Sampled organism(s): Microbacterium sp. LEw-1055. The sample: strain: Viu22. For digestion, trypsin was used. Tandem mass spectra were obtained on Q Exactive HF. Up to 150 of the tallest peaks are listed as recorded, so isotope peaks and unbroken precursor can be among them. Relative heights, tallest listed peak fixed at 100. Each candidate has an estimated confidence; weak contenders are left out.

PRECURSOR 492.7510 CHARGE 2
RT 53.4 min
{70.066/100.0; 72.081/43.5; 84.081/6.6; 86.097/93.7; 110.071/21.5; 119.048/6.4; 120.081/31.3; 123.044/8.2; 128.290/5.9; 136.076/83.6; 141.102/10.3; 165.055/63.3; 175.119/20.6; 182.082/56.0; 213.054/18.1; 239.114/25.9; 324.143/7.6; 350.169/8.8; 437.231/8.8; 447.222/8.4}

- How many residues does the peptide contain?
  8 residues long.

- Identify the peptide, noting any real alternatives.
  IWHTPPAY
Chance of being right: 95%

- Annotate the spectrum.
  - 70.07: imm. P
- 86.10: imm. L/I
- 110.07: imm. H
- 136.08: imm. Y
- 182.08: y1
- 239.11: internal HT
- 324.14: internal WH
- 350.17: y3
- 437.23: b3
- 447.22: y4

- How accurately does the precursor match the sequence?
  Theoretical m/z 492.7505; mass error +1.0 ppm.